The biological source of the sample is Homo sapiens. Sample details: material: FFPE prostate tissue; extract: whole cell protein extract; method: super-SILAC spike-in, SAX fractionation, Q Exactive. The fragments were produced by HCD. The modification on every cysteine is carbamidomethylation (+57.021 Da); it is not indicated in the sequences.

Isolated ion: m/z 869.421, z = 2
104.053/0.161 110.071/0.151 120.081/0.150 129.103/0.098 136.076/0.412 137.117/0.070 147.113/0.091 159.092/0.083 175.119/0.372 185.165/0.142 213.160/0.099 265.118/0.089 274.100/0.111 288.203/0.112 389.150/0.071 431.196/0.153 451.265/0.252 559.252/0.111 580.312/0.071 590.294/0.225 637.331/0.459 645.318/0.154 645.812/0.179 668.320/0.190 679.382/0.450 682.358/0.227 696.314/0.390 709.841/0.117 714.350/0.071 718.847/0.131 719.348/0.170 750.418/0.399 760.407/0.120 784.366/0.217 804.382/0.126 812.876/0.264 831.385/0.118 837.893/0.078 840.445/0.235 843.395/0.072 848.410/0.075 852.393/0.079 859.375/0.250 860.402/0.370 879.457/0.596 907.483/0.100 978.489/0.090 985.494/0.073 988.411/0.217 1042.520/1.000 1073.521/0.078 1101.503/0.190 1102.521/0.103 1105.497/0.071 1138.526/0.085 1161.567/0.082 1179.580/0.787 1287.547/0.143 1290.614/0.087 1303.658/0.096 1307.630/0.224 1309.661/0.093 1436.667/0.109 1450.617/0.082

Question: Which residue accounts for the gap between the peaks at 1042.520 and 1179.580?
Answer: A residue mass of 137.059, that of histidine (H), matches the observed gap of 137.060.

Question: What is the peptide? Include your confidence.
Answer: LGMEQHYELGEYIR - high

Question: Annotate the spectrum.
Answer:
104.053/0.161 [immonium M] 110.071/0.151 [immonium H] 120.081/0.150 [?] 129.103/0.098 [?] 136.076/0.412 [immonium Y] 137.117/0.070 [?] 147.113/0.091 [?] 159.092/0.083 [?] 175.119/0.372 [y1] 185.165/0.142 [?] 213.160/0.099 [?] 265.118/0.089 [?] 274.100/0.111 [?] 288.203/0.112 [y2] 389.150/0.071 [int MEQ] 431.196/0.153 [b4] 451.265/0.252 [y3] 559.252/0.111 [b5] 580.312/0.071 [y4] 590.294/0.225 [y9²⁺] 637.331/0.459 [y5] 645.318/0.154 [y10-H2O²⁺] 645.812/0.179 [y10-NH3²⁺] 668.320/0.190 [a6] 679.382/0.450 [?] 682.358/0.227 [?] 696.314/0.390 [b6] 709.841/0.117 [y11-H2O²⁺] 714.350/0.071 [?] 718.847/0.131 [y11²⁺] 719.348/0.170 [y11²⁺ 13C] 750.418/0.399 [y6] 760.407/0.120 [?] 784.366/0.217 [y12²⁺] 804.382/0.126 [?] 812.876/0.264 [y13²⁺] 831.385/0.118 [a7] 837.893/0.078 [?] 840.445/0.235 [?] 843.395/0.072 [?] 848.410/0.075 [?] 852.393/0.079 [?] 859.375/0.250 [b7] 860.402/0.370 [precursor-H2O²⁺] 879.457/0.596 [y7] 907.483/0.100 [?] 978.489/0.090 [?] 985.494/0.073 [?] 988.411/0.217 [b8] 1042.520/1.000 [y8] 1073.521/0.078 [?] 1101.503/0.190 [b9] 1102.521/0.103 [?] 1105.497/0.071 [?] 1138.526/0.085 [?] 1161.567/0.082 [y9-H2O] 1179.580/0.787 [y9] 1287.547/0.143 [?] 1290.614/0.087 [y10-NH3] 1303.658/0.096 [?] 1307.630/0.224 [y10] 1309.661/0.093 [?] 1436.667/0.109 [y11] 1450.617/0.082 [b12]

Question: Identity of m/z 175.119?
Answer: The peak at m/z 175.119 is y1: the last residue (R), charge 1+.

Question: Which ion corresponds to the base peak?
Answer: That peak, m/z 1042.520, is y8: the last 8 residues (YELGEYIR), charge 1+.